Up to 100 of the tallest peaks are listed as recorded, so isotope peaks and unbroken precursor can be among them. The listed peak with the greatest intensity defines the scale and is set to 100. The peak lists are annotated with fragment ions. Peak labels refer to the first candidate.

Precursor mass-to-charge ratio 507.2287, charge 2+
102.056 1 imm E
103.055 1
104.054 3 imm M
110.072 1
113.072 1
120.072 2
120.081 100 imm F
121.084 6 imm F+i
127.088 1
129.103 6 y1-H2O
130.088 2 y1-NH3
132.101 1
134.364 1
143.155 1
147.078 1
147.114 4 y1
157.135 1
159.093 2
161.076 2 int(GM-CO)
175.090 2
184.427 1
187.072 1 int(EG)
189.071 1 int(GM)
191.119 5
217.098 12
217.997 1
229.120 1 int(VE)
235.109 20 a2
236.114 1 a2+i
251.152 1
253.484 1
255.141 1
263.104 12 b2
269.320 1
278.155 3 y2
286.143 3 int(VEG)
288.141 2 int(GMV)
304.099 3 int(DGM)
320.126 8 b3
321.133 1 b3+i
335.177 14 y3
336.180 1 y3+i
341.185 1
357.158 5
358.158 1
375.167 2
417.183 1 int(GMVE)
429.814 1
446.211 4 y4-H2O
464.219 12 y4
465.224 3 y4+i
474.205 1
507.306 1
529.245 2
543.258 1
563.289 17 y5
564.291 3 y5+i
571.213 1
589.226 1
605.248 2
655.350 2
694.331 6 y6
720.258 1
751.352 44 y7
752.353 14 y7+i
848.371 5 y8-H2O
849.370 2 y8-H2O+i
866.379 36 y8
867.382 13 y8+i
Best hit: FDGMVEGMK [confident]
Formula: C43H68N10O14S2 | Calculated monoisotopic mass: 1012.4358 Da | Share of listed intensity explained: 86% | Bonds covered: 8 of 8 | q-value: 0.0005 | Protein: Cobalamin-binding protein (GFC01_15175, A0A6N7IU40) | Location: 44-52 | Precursor neutral mass: 1012.443 Da | Order not fixed by the main ion series: none

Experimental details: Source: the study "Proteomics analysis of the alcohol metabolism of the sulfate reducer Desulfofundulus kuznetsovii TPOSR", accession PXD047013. organism=Desulfofundulus sp. TPOSR. Conditions of this sample: strain: TPOSR (DSM 110707); genome: GCF_011393055.1; material: cells; treatment: methanol (20 mM) as electron donor; time: mid-exponential phase. Protein digestion was performed with trypsin. Spectra were acquired by HCD fragmentation; the instrument was Orbitrap Exploris 480.